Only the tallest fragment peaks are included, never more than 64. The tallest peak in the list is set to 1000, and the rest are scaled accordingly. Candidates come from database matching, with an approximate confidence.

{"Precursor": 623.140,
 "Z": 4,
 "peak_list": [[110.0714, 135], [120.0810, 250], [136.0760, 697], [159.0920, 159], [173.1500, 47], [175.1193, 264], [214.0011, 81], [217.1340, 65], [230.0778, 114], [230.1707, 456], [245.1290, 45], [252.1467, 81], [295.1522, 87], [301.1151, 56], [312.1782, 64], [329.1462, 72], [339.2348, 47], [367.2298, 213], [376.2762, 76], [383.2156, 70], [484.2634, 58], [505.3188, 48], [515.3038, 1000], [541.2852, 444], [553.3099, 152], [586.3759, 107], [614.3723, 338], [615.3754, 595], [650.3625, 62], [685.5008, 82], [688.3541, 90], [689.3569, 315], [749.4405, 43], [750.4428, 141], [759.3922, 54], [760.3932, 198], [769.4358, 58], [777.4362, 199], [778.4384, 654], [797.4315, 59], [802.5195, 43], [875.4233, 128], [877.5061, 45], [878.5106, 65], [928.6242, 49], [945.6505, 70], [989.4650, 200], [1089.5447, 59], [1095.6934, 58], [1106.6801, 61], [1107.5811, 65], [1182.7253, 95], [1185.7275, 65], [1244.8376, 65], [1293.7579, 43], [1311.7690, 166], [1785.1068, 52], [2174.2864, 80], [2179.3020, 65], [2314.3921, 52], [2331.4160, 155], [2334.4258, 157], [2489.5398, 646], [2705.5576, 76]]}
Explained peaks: 376.28 -> y1+; 505.32 -> y2+; 928.62 -> b4+; 1185.73 -> b6+; 1785.11 -> b9+; 586.38 -> y3-H2O+; 2489.54 -> prec+; 230.17 -> intact tag
Best match: (+229.16)-VK(+229.16)LEEQLK(+229.16)ETVEK(+229.16) (prob. 0.90)
Molecular formula: C101[13C]16H201N21[15N]4O32; Share of listed intensity explained: 15%; Bonds covered: 5 of 12; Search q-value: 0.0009; Protein match: GrpE protein homolog 1, mitochondrial (GRPEL1, Q9HAV7); Location: 65-77; Protein's organism: Homo sapiens; Order taken from the database: V1-E4, E5-Q6, L7-E9, T10-V11

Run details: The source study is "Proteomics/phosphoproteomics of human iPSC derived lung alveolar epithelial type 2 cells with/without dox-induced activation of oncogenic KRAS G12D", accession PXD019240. The origin of the sample is Homo sapiens. The sample: strain: iPSC line with NKX2-1 GFP and SFTPC tdTomato reporters; material: iPSC-derived alveolar epithelial type 2 cells; genotype: doxycycline-inducible KRAS G12D in AAVS1; extract: whole proteome; tmt mix: doxycycline vs vehicle. Proteolytic enzyme: trypsin. Analysis was carried out on Q Exactive HF-X. Fragments with a clear isotope pattern were recalculated as singly charged ions.